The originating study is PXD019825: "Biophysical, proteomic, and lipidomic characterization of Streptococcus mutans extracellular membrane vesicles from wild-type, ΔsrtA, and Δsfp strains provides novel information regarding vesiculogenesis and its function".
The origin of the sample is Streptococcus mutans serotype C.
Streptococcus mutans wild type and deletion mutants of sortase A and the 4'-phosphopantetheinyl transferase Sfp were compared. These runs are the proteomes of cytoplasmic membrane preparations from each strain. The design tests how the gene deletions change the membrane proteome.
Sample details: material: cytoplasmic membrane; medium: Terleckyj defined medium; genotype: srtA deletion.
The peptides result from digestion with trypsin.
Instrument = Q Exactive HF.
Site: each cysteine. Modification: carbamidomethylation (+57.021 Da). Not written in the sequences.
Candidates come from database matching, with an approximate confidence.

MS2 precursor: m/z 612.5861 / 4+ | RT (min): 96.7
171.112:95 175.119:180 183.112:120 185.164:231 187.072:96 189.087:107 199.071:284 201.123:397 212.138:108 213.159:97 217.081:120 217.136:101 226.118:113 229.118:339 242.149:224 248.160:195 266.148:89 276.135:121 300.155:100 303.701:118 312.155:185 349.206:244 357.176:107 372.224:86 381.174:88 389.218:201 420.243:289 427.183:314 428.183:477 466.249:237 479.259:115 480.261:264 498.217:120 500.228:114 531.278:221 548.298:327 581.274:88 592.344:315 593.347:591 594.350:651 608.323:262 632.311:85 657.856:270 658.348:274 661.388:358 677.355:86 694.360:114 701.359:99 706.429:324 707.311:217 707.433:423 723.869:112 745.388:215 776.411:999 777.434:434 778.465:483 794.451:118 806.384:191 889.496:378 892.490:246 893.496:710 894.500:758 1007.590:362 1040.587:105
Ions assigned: 212.138: b_2-64, 248.160: y_2, 276.135: b_2, 349.206: y_3, 357.176: int IQD, 389.218: b_3, 420.243: y_4, 531.278: y_5-17, 548.298: y_5, 608.323: b_10(2+), 632.311: b_5, 657.856: b_11(2+), 661.388: y_6, 745.388: b_6, 776.411: y_7, 889.496: y_8
Possible identities:
  M[Oxidation]KIQDLLNKDVMLLDLQATTK 0.99
Modified residues: oxidation on M1
Calculated mass: 2446.3175 Da
Precursor mass error: -0.9 ppm
Order not fixed by the main ion series: M1-K2, Q4-D5, L7-D10, M12-L13, T20-K21
Likely also present: EGLMTTIHAYTGDQMVLDGPHR [z=4] - 175.119: y_1, 187.072: b_2, 300.155: b_3, 466.249: y_4, 581.274: y_5, 694.360: y_6